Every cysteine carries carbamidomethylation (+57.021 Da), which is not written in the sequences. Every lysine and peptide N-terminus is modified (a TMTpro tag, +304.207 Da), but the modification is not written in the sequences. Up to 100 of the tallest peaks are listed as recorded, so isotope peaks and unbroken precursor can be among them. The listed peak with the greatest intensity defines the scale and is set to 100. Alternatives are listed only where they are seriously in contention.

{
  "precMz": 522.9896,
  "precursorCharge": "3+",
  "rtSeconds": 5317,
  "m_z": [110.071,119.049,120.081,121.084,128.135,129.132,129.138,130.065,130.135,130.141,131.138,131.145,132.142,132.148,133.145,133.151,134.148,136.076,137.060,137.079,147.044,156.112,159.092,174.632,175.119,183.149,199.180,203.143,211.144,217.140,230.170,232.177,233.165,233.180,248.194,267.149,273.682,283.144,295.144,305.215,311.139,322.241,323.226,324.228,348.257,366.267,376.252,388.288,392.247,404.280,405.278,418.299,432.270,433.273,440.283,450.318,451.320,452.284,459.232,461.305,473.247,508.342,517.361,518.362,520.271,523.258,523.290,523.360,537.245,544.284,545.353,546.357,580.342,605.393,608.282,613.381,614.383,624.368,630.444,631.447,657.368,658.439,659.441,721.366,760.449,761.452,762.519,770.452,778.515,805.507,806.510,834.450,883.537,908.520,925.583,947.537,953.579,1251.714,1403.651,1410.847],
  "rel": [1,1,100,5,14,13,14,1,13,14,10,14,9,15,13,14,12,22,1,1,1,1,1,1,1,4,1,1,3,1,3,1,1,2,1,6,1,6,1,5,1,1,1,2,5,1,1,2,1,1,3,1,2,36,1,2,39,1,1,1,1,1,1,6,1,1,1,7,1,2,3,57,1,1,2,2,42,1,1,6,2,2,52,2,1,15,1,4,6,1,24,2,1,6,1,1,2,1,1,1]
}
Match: QLLFFYK
Assignment confidence: 99%
Other contenders: none in contention
PTMs: only the fixed ones | Theoretical neutral mass: 1565.9467 Da | Error: +0.2 ppm | Explained intensity: 88% | Cleavages seen: 6 of 6 | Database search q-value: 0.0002 | Stretches of unproven order: none
Fragment annotation: 120.08 -> imm(F) | 121.08 -> imm(F) iso1 | 128.14 -> tag reporter | 129.13 -> tag reporter | 129.14 -> tag reporter | 130.14 -> tag reporter | 130.14 -> tag reporter | 131.14 -> tag reporter | 131.15 -> tag reporter | 132.14 -> tag reporter | 132.15 -> tag reporter | 133.15 -> tag reporter | 133.15 -> tag reporter | 134.15 -> tag reporter | 136.08 -> imm(Y) | 137.08 -> imm(Y) iso1 | 267.15 -> int FF-CO | 283.14 -> int FY-CO | 295.14 -> int FF | 305.22 -> tag ion | 311.14 -> int FY | 405.28 -> a1 | 433.27 -> b1 | 451.32 -> y1 | 518.36 -> a2 | 546.36 -> b2 | 614.38 -> y2 | 631.45 -> a3 | 659.44 -> b3 | 761.45 -> y3 | 778.52 -> a4 | 806.51 -> b4 | 908.52 -> y4 | 925.58 -> a5 | 953.58 -> b5

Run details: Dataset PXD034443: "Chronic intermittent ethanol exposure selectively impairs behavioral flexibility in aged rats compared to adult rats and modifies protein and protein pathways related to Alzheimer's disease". Taxonomy: Rattus norvegicus. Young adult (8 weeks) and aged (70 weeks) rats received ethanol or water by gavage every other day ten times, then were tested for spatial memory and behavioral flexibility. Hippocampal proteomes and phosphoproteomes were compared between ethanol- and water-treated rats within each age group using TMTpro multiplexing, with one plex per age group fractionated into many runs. The sample: material: hippocampus; time: aged (70 weeks old at start); tmt mix: ethanol gavage and water gavage rats; fraction: 4. The sample was digested using trypsin. Instrument = Q Exactive HF.